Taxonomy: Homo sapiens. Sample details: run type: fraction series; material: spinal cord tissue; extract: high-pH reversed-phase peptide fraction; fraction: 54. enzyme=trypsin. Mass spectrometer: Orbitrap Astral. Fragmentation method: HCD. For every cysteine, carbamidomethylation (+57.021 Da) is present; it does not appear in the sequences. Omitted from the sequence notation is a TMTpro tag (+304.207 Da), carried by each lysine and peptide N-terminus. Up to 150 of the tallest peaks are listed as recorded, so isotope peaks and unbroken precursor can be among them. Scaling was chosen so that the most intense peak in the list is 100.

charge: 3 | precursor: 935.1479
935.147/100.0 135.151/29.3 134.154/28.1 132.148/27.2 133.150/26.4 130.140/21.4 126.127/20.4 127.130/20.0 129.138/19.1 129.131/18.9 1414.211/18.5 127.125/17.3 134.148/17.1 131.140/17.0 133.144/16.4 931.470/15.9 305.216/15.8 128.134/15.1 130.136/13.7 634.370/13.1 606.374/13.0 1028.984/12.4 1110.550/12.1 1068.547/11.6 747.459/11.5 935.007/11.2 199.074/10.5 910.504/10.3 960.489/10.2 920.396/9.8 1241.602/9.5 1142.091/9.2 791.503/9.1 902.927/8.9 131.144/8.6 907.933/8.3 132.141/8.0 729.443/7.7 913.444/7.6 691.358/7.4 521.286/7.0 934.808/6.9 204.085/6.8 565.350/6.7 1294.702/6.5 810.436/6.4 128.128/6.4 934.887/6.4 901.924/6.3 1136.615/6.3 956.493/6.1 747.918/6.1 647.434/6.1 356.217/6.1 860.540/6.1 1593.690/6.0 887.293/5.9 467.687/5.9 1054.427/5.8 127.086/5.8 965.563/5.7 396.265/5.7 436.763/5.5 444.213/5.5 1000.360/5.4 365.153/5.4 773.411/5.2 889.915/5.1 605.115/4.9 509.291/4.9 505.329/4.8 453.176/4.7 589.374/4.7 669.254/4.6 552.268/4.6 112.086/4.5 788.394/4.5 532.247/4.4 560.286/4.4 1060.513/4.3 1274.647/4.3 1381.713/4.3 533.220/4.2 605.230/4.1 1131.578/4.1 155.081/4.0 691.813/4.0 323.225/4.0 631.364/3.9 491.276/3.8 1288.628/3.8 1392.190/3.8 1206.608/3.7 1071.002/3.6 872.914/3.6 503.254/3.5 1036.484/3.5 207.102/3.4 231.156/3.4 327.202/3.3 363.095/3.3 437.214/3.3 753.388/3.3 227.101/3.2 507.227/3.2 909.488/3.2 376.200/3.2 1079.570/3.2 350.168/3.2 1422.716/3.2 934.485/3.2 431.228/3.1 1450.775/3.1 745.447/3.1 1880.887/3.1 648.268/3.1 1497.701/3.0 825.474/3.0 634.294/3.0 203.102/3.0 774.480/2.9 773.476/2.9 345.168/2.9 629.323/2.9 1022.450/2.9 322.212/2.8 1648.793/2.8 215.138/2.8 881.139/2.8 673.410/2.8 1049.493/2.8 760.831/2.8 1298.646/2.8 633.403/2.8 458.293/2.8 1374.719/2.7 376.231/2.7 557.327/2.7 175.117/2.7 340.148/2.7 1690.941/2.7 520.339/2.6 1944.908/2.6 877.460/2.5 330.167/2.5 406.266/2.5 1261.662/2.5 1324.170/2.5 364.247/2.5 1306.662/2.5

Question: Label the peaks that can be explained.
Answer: 175.117 (y1) | 791.503 (y4) | 1136.615 (y7) | 1294.702 (y9) | 1381.713 (y10) | 691.358 (y10^2) | 907.933 (y14^2) | 1028.984 (y16^2) | 1142.091 (y18^2) | 1206.608 (y19^2) | 521.286 (b2) | 634.370 (b3) | 747.459 (b4) | 860.540 (b5) | 1422.716 (b10) | 774.480 (y4-17) | 729.443 (b4-18) | 1306.662 (b19-17^2) | 364.247 (a1) | 606.374 (a3) | 935.147 (parent^3) | 330.167 (internal IES) | 356.217 (internal ELI) | 363.095 (internal SCD) | 112.086 (imm(R-17)) | 305.216 (intact tag) | 126.127 (reporter) | 127.125 (reporter) | 127.130 (reporter) | 128.128 (reporter) | 128.134 (reporter) | 129.131 (reporter) | 129.138 (reporter) | 130.136 (reporter) | 130.140 (reporter) | 131.140 (reporter) | 131.144 (reporter) | 132.141 (reporter) | 132.148 (reporter) | 133.144 (reporter) | 133.150 (reporter) | 134.148 (reporter) | 134.154 (reporter) | 135.151 (reporter)

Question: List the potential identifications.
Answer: SELIIESCDASSASEESPKR
Probability: 99%
Close rivals: none in contention

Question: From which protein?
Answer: Reticulon-1 (RTN1, Q16799), residues 464 to 483.

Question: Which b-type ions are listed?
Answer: b2, b3, b4, b5 and b10.

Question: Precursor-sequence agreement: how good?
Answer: Theoretical m/z = 935.1474, thus error = +0.6 ppm.